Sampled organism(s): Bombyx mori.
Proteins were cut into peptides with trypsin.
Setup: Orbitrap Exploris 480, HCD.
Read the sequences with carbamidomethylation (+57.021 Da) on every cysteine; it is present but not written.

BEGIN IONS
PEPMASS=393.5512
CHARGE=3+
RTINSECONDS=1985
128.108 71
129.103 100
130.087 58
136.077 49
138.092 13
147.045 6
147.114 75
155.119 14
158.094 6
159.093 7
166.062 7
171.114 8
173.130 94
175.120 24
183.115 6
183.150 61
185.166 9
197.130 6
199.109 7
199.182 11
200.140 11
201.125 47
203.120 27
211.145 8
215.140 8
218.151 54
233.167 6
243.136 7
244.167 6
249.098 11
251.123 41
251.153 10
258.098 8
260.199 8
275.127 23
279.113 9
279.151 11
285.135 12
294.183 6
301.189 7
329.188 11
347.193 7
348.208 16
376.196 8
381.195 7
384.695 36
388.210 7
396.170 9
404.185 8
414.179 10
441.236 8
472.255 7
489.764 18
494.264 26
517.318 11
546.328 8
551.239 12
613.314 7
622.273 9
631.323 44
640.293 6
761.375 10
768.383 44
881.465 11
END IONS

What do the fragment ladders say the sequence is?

The precursor has m/z 393.5512 and charge 3+, which gives a neutral mass of 1177.632 Da.

y ions in order from the C-terminus, measured from water plus a proton (19.018):
y1 147.114: +128.096 = K
y2 218.151: +71.037 = A
y3 347.193: +129.042 = E
y4 494.264: +147.071 = F
y5 631.323: +137.059 = H
y6 768.383: +137.060 = H
y7 881.465: +113.082 = L/I
Step from the final y ion to the whole peptide (MH+): 297.17 = an unresolved gap

Combined: (297.17 Da)LHHFEAK. These steps give only the mass of each gap. L is written for L/I.

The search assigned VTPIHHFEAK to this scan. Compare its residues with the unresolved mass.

- VTP: calculated 297.169, observed 297.17
The peptide's calculated mass is 1177.624 Da.

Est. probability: 99%
Peak identities:
147.114 → y1
218.151 → y2
347.193 → y3
494.264 → y4
631.323 → y5
768.383 → y6
384.695 → y6^2+
881.465 → y7
441.236 → y7^2+
489.764 → y8^2+
201.125 → b2
129.103 → y1-18
130.087 → y1-17
200.140 → y2-18
613.314 → y5-18
183.115 → b2-18
173.130 → a2
171.114 → internal TP-28
183.150 → internal PI-28
199.109 → internal TP
211.145 → internal PI
251.153 → internal IH
275.127 → internal HH
285.135 → internal HF
348.208 → internal PIH
388.210 → internal IHH
396.170 → internal HFE-18
414.179 → internal HFE
551.239 → internal HHFE
761.375 → internal PIHHFE